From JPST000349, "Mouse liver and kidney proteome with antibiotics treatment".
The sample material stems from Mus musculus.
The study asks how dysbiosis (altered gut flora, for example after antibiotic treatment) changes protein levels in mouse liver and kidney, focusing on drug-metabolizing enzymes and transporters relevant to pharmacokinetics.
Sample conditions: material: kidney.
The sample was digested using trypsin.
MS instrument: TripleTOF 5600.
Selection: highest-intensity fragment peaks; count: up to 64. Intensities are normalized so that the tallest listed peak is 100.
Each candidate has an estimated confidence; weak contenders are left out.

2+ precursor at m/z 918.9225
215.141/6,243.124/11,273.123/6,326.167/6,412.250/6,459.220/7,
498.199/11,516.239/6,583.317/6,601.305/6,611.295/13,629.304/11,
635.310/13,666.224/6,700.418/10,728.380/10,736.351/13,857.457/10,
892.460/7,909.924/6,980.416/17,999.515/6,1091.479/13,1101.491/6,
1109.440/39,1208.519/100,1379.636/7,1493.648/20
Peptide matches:
* ELTDGLVEDETGTNSEK: 0.90
Modified residues: none
Chemical formula: C74H121N19O35
Calculated monoisotopic mass: 1835.8272 Da
Explained intensity: 72%
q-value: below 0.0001
Source protein: Solute carrier family 12 member 3 (Slc12a3, P59158)
Observed mass: 1835.830 Da
Ions assigned:
- 215.141: a_2
- 326.167: b_3-H2O
- 459.220: y_4-H2O
- 516.239: b_5
- 611.295: b_6-H2O
- 629.304: b_6
- 635.310: y_6
- 728.380: b_7
- 736.351: y_7
- 909.924: prec-H2O++
- 980.416: y_9
- 1101.491: b_10
- 1109.440: y_10
- 1208.519: y_11
- 1493.648: y_14